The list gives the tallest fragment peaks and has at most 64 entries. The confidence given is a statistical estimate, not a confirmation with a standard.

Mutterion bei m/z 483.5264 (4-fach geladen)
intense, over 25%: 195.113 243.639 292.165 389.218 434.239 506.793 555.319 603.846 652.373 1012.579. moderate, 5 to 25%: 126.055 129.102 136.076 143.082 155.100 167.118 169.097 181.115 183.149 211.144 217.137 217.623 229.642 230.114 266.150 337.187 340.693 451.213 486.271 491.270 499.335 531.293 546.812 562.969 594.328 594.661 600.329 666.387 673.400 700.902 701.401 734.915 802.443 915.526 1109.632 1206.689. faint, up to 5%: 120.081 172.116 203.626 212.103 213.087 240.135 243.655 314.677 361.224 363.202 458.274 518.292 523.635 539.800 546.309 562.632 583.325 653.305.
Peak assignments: 499.34 (y4), 167.12 (y4^3+), 673.40 (y6 +SS), 802.44 (y7 +E), 915.53 (y8 +L), 1012.58 (y9 +P), 506.79 (y9^2+), 1109.63 (y10 +P), 555.32 (y10^2+), 1206.69 (y11 +P), 603.85 (y11^2+), 652.37 (y12^2+ +P), 700.90 (y13^2+ +P), 143.08 (b2 +AA), 240.14 (b3 +P), 337.19 (b4 +P), 434.24 (b5 +P), 531.29 (b6 +P), 129.10 (y1-18), 546.31 (y10-18^2+), 546.81 (y10-17^2+), 169.10 (int. AP), 183.15 (int. PL-28), 195.11 (int. PP), 211.14 (int. PL), 266.15 (int. APP), 292.17 (int. PPP), 363.20 (int. APPP), 389.22 (int. PPPP), 486.27 (int. PPPPP), 583.33 (int. PPPPPP), 701.40 (y13^2+ isotope)
Leading candidate: AAPPPPPPPPPLESSPRVK
Chance of being right: 0.99
Formula: C90H143N23O24 | Error: +4.6 ppm | Bonds covered: 13 of 18 | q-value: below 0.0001

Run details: The peptides result from digestion with trypsin. Spectra were acquired by HCD fragmentation; the instrument was Orbitrap Exploris 480.